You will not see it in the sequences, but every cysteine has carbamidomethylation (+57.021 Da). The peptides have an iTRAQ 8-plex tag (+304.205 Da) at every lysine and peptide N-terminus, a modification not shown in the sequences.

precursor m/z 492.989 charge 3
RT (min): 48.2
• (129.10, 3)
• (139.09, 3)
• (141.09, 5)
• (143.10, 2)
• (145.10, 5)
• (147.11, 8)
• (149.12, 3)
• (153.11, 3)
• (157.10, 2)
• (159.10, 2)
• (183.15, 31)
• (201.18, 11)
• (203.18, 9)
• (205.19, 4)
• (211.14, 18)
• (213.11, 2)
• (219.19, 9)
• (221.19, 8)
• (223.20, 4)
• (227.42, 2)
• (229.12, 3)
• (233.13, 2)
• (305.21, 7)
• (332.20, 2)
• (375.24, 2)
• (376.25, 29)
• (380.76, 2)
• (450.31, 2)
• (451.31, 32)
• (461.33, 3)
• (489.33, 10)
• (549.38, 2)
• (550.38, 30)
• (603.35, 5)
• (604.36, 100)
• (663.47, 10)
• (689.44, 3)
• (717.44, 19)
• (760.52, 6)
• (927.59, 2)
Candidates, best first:
1. ALDIPLVK	confident
Theoretical neutral mass: 1475.9537 Da
Bond coverage: 7 of 7
Observed mass: 1475.945 Da
Order not shown by the fragments: none
Peak annotations: 183.15 IP-CO internal, 211.14 IP internal, 229.12 LD internal, 376.25 b1, 380.76 y4²⁺, 451.31 y1, 461.33 a2, 489.33 b2, 550.38 y2, 604.36 b3, 663.47 y3, 689.44 a4, 717.44 b4, 760.52 y4

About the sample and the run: The analysed material came from Capra hircus. Protease: trypsin. Instrument = Q Exactive HF.